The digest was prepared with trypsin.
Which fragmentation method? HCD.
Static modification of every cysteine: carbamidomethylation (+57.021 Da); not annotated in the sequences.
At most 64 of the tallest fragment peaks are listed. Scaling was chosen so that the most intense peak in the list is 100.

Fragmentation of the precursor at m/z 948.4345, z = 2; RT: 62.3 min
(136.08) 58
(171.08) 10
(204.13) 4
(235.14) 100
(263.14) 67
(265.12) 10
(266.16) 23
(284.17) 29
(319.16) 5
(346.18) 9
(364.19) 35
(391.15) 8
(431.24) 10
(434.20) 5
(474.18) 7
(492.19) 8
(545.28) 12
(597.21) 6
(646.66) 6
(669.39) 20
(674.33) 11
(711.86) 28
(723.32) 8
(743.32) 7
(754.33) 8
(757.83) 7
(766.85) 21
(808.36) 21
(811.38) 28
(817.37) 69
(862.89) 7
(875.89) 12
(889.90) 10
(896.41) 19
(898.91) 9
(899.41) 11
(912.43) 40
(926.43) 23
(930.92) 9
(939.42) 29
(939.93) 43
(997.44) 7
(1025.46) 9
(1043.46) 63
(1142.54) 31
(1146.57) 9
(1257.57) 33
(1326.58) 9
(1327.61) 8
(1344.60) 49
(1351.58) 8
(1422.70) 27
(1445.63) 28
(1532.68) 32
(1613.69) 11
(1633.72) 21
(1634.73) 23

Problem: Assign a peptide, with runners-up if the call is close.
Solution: VYTSTSDVMTHENFHK
Conf.: 99%

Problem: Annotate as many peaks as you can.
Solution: [(136.08, "Imm-Y"), (235.14, "a2"), (263.14, "b2"), (265.12, "int(YT)"), (266.16, "y2-H2O"), (284.17, "y2"), (346.18, "b3-H2O"), (364.19, "b3"), (391.15, "int(STSD)"), (431.24, "y3"), (545.28, "y4"), (674.33, "y5"), (723.32, "y12^2"), (754.33, "b7"), (757.83, "y13-H2O^2"), (766.85, "y13^2"), (808.36, "y14-H2O^2"), (811.38, "y6"), (817.37, "y14^2"), (912.43, "y7"), (939.42, "precursor-H2O^2"), (939.93, "precursor-H2O^2 13C"), (1025.46, "y8-H2O"), (1043.46, "y8"), (1142.54, "y9"), (1257.57, "y10"), (1326.58, "y11-H2O"), (1344.60, "y11"), (1351.58, "b12"), (1445.63, "y12"), (1532.68, "y13"), (1633.72, "y14"), (1634.73, "y14 13C")]